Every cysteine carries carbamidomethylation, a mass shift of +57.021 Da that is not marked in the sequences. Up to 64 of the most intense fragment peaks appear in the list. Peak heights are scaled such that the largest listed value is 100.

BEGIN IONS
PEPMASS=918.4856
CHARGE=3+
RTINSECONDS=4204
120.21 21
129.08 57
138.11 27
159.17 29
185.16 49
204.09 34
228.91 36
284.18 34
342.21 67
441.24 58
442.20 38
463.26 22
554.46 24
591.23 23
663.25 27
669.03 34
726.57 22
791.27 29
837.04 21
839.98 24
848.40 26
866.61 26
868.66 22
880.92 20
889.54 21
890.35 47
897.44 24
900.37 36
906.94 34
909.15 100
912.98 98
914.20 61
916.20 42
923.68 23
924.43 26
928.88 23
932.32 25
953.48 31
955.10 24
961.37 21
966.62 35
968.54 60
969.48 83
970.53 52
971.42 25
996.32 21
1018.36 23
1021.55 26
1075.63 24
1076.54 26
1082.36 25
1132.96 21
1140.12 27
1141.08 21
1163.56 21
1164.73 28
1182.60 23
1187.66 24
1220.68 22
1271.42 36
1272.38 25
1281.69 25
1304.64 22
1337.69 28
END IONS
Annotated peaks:
129.08: y(1)-18
159.17: imm(W)
185.16: a(2)
204.09: y(2)
463.26: y(4)
663.25: y(6)
669.03: b(12)^2
791.27: y(7)
890.35: y(8)
923.68: b(16)-18^2
932.32: b(16)^2
966.62: b(9)
1076.54: y(9)
1220.68: y(21)^2
1271.42: y(22)^2
1304.64: y(11)
Proposed peptides:
1) VLTGNPRLDLQEINNWVQAQ(deam)MKGK - 0.35
2) VLTGNPRLDLQEINNWVQ(deam)AQMKGK - 0.20
3) VLTGNPRLDLQ(deam)EINNWVQAQMKGK - 0.10
4) VLTGNPRLDLQEINN(deam)WVQAQMKGK - 0.10
Neutral mass: 2752.435 Da

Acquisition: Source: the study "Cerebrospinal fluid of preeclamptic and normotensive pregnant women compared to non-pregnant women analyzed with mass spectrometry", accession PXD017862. Origin (species): Homo sapiens. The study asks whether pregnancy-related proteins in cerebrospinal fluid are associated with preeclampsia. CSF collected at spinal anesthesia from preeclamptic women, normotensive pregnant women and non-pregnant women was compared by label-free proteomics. Sample details: material: cerebrospinal fluid; clinical group: non-pregnant. The protease used was trypsin. Fragment spectra were generated by HCD and measured on Orbitrap Fusion Lumos. Fragment masses are of low resolution, good to about 0.5 m/z.